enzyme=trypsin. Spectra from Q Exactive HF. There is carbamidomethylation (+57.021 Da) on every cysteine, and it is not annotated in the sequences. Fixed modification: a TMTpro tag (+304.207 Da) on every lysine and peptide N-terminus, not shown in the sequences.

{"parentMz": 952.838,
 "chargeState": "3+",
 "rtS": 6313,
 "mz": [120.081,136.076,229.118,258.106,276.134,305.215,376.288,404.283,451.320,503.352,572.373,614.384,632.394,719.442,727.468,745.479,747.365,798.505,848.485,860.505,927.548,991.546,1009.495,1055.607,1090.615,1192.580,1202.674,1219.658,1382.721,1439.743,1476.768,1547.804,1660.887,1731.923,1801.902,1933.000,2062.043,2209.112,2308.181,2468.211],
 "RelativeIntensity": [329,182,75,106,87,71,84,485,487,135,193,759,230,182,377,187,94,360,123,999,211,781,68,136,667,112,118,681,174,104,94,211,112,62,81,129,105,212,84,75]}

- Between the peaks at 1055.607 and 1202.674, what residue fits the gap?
  With a residue mass of 147.068, phenylalanine (F) matches the gap of 147.067.

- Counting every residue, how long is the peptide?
  A total of 19 residues.

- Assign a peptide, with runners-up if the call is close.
  VVELDMVEYGSQFQEALYK
Estimated probability: 99%

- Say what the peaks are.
  - 451.32: y1
- 614.38: y2
- 727.47: y3
- 798.51: y4
- 927.55: y5
- 1055.61: y6
- 1202.67: y7
- 404.28: b1
- 503.35: b2
- 632.39: b3
- 745.48: b4
- 860.51: b5
- 991.55: b6
- 1090.62: b7
- 1219.66: b8
- 1382.72: b9
- 1439.74: b10
- 1801.90: b13
- 376.29: a1
- 229.12: internal VE
- 276.13: internal QF
- 120.08: F immonium
- 136.08: Y immonium
- 305.22: tag ion

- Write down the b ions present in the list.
  b1, b2, b3, b4, b5, b6, b7, b8, b9, b10 and b13.

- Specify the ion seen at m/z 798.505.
  At m/z 798.505: y4, corresponding to the last 4 residues (ALYK), charge 1+.

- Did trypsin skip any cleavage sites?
  Count: 0.

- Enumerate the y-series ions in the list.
  y1, y2, y3, y4, y5, y6 and y7.